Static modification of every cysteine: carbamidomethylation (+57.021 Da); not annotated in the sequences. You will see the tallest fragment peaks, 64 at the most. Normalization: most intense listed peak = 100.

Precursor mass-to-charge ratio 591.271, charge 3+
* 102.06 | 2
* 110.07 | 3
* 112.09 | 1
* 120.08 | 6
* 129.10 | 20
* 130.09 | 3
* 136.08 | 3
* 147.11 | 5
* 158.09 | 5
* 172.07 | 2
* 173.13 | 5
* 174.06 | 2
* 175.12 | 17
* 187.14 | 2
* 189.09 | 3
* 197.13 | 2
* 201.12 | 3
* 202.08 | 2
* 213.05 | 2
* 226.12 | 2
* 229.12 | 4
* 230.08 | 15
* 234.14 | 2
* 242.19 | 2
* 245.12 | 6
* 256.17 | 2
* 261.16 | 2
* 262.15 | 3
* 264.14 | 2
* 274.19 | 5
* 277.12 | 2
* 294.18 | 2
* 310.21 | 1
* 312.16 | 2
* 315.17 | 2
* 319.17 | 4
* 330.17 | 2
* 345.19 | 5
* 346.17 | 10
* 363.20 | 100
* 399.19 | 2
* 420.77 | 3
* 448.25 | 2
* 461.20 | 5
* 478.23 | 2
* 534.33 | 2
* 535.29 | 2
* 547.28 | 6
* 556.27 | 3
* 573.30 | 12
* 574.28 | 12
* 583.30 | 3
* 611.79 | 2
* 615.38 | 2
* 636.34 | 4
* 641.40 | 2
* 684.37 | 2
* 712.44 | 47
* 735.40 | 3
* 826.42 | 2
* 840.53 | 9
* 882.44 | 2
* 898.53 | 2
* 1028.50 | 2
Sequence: none found
Precursor neutral mass: 1770.791 Da

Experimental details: This sample is of Borreliella burgdorferi origin. The sample: run type: fraction series; strain: B31-5A4; extract: total proteome, high pH reversed-phase fractionation; fraction: fraction 6.